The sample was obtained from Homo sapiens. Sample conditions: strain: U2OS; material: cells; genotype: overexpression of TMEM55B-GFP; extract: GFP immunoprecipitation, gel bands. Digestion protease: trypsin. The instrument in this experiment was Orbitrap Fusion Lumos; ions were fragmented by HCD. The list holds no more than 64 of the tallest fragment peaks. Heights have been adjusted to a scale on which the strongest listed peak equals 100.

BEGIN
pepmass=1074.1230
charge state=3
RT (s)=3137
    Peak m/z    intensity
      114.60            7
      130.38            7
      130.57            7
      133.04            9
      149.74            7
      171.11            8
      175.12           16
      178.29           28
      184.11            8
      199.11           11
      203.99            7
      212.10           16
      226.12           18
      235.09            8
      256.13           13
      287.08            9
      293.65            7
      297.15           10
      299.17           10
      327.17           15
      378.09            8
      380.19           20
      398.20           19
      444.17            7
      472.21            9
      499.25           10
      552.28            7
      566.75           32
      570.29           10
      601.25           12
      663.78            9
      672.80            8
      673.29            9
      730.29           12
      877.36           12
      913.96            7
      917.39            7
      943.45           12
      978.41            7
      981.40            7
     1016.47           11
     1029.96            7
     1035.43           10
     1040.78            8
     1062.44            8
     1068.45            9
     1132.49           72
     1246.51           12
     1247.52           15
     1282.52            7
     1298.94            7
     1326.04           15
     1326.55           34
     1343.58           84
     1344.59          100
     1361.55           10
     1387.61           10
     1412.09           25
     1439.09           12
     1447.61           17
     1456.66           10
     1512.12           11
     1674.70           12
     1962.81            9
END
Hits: {"TPGAATASASGAAEDGAC(+57.02)GC(+57.02)LPN(+0.98)PGTFEEC(+57.02)HR": "30%"}
Precursor neutral mass: 3219.347 Da
Ions assigned:
ion	m/z
immonium C(cam)	133.04
a2	171.11
y1	175.12
b2	199.11
PGA internal	226.12
b3	256.13
PGAA internal	297.15
a4	299.17
b4	327.17
C(+57.02)GC(+57.02) internal	378.09
b5-H2O	380.19
b5	398.20
y3	472.21
b6	499.25
b7-H2O	552.28
y9 2+	566.75
b7	570.29
y4	601.25
y11-H2O 2+	663.78
y11 2+	672.80
y11 2+ isotope	673.29
y5	730.29
y6	877.36
b12	943.45
y7	978.41
y8	1035.43
p-NH3 3+	1068.45
y9	1132.49
y10	1247.52
y24 2+	1282.52
y25 2+	1326.04
y11-H2O	1326.55
y11	1344.59
y26 2+	1361.55
y27 2+	1412.09
y28-NH3 2+	1439.09
y28 2+	1447.61
y14	1674.70
y17	1962.81